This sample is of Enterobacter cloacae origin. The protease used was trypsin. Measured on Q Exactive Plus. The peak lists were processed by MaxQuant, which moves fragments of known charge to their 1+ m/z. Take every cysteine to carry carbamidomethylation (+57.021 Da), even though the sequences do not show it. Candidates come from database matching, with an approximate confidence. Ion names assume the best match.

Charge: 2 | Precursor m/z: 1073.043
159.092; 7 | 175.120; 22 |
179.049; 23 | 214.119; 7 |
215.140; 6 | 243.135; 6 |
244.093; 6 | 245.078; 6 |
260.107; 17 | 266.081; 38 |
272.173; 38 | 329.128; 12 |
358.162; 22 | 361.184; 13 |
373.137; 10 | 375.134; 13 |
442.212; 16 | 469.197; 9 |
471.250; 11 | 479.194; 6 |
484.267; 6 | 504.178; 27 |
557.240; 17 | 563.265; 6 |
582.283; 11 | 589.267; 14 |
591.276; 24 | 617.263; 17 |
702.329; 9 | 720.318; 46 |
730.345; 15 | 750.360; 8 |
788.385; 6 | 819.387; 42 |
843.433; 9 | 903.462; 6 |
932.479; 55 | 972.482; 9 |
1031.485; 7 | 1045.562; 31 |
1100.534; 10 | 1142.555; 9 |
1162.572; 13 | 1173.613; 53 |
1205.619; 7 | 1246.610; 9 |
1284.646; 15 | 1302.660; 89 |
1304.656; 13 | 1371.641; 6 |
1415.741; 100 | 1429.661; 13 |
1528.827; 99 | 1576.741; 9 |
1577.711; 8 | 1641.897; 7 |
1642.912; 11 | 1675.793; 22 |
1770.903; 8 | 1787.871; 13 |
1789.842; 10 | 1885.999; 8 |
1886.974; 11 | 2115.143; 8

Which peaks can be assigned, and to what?
ion	m/z
y1 +R	175.120
y3 +GE	361.184
y5 +TE	591.276
y6 +E	720.318
y7 +V	819.387
y8 +L	932.479
y9 +I	1045.562
y10 +Q	1173.613
y11 +E	1302.660
y12 +L	1415.741
y13 +L	1528.827
y16 +DEI	1885.999
b2 +MQ	260.107
b3 +D	375.134
b4 +E	504.178
b5 +I	617.263
b6 +L	730.345
b7 +L	843.433
b8 +E	972.482
b9 +Q	1100.534
y11-H2O	1284.646
a5	589.267
internal-EI-CO	215.140
internal-EI	243.135
internal-QD	244.093
internal-DE	245.078
internal-DEI	358.162
internal-QDE	373.137
internal-DEIL	471.250

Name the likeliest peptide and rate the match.
MQDEILLEQILVETEGER (very high)

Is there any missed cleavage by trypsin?
There are none.

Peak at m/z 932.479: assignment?
The ion at m/z 932.479 is y8, corresponding to the last 8 residues (LVETEGER), charge 1+.

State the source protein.
endopeptidase La (TUM16652_05100, A0ABD0BK69), residues 331 to 348 (other genes whose proteins hold it: 11).